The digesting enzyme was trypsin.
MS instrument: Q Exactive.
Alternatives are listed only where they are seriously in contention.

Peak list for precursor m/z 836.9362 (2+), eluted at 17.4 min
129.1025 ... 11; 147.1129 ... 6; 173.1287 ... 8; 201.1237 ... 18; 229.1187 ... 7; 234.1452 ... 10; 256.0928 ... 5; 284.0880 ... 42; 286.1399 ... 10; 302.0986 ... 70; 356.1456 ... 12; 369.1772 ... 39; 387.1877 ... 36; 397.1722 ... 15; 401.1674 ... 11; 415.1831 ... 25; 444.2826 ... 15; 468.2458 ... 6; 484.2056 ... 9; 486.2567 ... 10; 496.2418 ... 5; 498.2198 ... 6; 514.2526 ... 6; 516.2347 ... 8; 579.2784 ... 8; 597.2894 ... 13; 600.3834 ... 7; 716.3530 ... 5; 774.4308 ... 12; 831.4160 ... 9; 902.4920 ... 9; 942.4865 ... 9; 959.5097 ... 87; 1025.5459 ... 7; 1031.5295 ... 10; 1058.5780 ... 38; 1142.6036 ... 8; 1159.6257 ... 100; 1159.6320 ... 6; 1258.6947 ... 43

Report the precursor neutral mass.
Using (m/z − 1.00728) × 2, the mass is 1671.858 Da.

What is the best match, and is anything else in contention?
EGDIVTVGQC(+71.04)RPLSK
Reliability: 0.90

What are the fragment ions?
129.1025 y1-H2O, 147.1129 y1, 173.1287 int VT-CO, 201.1237 int VT, 229.1187 int DI, 234.1452 y2, 284.0880 b3-H2O, 286.1399 int GDI, 302.0986 b3, 387.1877 a4, 397.1722 b4-H2O, 415.1831 b4, 444.2826 y4, 486.2567 a5, 496.2418 b5-H2O, 514.2526 b5, 516.2347 int GQC(+71.04)R, 597.2894 b6-H2O, 600.3834 y5, 774.4308 y6, 902.4920 y7, 942.4865 y8-NH3, 959.5097 y8, 1058.5780 y9, 1142.6036 y10-NH3, 1159.6257 y10, 1258.6947 y11

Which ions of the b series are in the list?
b3, b4 and b5.

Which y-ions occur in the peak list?
y1, y2, y4, y5, y6, y7, y8, y9, y10 and y11.